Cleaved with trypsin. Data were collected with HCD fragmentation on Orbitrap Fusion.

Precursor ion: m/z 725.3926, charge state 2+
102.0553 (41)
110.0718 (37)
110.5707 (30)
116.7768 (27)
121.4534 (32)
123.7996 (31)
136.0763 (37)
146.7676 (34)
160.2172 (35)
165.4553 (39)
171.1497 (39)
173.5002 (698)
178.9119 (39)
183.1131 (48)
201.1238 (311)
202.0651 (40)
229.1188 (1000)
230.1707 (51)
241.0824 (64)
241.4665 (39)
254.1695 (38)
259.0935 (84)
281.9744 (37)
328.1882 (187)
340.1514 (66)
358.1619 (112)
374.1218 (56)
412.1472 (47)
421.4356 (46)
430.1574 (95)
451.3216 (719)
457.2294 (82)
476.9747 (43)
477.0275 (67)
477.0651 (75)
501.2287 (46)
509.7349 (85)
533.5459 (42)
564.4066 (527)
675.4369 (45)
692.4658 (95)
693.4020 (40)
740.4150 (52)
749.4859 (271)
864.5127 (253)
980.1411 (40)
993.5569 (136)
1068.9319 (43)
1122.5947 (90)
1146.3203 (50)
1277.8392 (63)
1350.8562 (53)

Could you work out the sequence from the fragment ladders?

The precursor at m/z 725.3926 with charge 2+ has a neutral mass of 1448.771 Da.

y series, read from the C-terminus, beginning at water plus a proton (19.018):
y1 451.3216: +432.3038 = K(+304.21)
y2 564.4066: +113.0850 = L/I
y3 692.4658: +128.0592 = Q
y4 749.4859: +57.0201 = G
y5 864.5127: +115.0268 = D
y6 993.5569: +129.0442 = E
y7 1122.5947: +129.0378 = E
The last y ion falls 327.18 short of MH+, which corresponds to residues left unassigned

b fragments, read from the N-terminus, starting with one proton (1.007):
b2 229.1188: +228.1115 = a gap consistent with D + L/I, or E + V, or M + P
b3 328.1882: +99.0694 = V
b4 457.2294: +129.0412 = E

Result: [228.1115]VEEDGQLK(tmtpro), incomplete where a mass is shown. L is written for L/I.

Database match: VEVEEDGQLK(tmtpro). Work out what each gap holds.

228.1115 Da is VE, whose residues add up to 228.111.
Calculated mass 1448.768 Da; observed 1448.771 Da.

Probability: 0.99
Ion assignments: {"102.06": "imm. E", "201.12": "a(2)", "229.12": "b(2)", "241.08": "EE-H2O internal", "259.09": "EE internal", "328.19": "b(3)", "340.15": "EVE-H2O internal", "358.16": "EVE internal", "374.12": "EED internal", "430.16": "EDGQ internal", "451.32": "y(1)", "457.23": "b(4)", "564.41": "y(2)", "675.44": "y(3)-NH3", "692.47": "y(3)", "749.49": "y(4)", "864.51": "y(5)", "993.56": "y(6)", "1122.59": "y(7)"}